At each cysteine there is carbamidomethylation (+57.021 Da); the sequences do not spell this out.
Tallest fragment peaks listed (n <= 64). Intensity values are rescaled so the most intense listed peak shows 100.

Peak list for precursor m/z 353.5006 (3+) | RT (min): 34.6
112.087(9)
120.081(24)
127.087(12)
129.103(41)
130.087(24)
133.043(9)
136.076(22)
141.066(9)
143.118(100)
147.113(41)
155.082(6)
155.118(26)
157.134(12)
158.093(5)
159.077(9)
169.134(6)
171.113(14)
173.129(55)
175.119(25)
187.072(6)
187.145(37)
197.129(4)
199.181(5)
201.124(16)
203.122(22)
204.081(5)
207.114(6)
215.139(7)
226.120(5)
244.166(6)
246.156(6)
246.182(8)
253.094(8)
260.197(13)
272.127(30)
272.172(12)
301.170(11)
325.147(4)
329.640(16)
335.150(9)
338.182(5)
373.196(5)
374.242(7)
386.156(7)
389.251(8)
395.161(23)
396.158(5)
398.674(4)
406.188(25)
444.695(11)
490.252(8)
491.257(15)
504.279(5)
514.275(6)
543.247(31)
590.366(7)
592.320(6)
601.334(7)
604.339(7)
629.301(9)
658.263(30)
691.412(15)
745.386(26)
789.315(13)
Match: GLVMDHACR - 99%
Calculated mass: 1057.4797 Da
Precursor error: +0.2 ppm
Intensity explained: 34%
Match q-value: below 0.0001
Neutral mass: 1057.480 Da
Order not fixed by the main ion series: G1-L2
What each peak is: R-NH3 immonium 112.087; C(cam) immonium 133.043; a_2 143.118; y_1-NH3 158.093; b_2 171.113; y_1 175.119; y_4(2+) 272.127; y_5(2+) 329.640; y_2 335.150; y_6-H2O(2+) 386.156; y_6(2+) 395.161; y_3 406.188; y_7(2+) 444.695; y_4 543.247; y_6 789.315

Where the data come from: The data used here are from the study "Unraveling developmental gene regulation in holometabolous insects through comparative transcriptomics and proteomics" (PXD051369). The origin of the sample is Bombyx mori. Sample details: material: whole animal; time: pupa, day 3 post-pupation; stage: pupa. Proteolysis was carried out with trypsin. Spectra were acquired by HCD fragmentation; the instrument was Orbitrap Exploris 480.